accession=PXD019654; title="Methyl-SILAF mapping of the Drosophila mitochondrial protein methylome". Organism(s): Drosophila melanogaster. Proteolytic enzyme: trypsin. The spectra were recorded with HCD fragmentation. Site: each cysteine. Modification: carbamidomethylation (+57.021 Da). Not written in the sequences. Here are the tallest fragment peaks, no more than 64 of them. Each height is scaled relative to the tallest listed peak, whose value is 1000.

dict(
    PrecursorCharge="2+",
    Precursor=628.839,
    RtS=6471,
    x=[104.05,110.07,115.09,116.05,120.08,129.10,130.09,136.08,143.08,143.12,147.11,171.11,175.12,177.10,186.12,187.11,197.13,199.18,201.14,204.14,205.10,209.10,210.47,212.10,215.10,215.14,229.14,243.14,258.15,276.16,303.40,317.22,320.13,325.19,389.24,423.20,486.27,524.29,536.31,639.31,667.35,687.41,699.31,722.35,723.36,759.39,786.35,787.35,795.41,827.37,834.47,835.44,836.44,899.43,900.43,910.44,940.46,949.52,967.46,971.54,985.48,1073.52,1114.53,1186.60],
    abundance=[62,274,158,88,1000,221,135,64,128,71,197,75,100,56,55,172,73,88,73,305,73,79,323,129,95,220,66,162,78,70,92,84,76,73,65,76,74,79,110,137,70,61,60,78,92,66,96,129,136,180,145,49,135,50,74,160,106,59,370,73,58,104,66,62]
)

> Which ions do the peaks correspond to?
mz,ion
147.11,y1+ +K
204.14,y2+ +G
317.22,y3+ +L
687.41,y6+ +EQL
834.47,y7+ +F
971.54,y8+ +H
486.27,y8++
215.10,b2+ +DV
423.20,b4+ +AH
699.31,b6+ +FE
827.37,b7+ +Q
940.46,b8+ +L
129.10,y1-H2O+
130.09,y1-NH3+
186.12,y2-H2O+
187.11,a2+
258.15,a3+
110.07,imm. H
120.08,imm. F

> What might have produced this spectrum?
DVAHFEQLLGK (99%)